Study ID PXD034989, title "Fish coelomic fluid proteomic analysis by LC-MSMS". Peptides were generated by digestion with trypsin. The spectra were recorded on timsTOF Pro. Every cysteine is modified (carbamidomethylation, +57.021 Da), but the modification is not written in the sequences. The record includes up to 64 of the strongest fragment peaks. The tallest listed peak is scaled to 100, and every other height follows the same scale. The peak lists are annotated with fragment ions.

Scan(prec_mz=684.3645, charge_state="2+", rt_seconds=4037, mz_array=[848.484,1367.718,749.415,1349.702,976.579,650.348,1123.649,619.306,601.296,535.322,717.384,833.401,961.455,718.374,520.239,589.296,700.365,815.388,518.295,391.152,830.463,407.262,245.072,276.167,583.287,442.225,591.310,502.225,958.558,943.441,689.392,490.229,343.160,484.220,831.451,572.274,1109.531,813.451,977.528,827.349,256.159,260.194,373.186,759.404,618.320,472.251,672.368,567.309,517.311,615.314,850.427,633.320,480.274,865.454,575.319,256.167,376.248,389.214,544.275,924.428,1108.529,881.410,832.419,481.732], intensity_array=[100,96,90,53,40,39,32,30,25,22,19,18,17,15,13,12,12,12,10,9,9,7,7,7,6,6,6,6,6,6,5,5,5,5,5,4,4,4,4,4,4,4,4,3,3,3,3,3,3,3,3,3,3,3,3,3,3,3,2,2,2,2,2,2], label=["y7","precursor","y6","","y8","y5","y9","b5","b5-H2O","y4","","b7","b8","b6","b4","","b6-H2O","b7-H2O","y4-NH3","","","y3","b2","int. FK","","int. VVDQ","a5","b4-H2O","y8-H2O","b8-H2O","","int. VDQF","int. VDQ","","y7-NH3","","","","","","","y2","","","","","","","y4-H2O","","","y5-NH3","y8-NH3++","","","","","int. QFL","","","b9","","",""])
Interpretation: EDFKVVDQFLK (near certain, 99%)
Chemical formula: C64H98N14O19
Monoisotopic mass: 1366.7133 Da
Error: +0.9 ppm
Cleavages seen: 8 of 10
From protein: Alpha-1-antitrypsin homolog (LOC113063022, A0A6P6LYM8)
Protein positions: 155-165
Neutral mass: 1366.714 Da
Order not shown by the fragments: E1-D2, L10-K11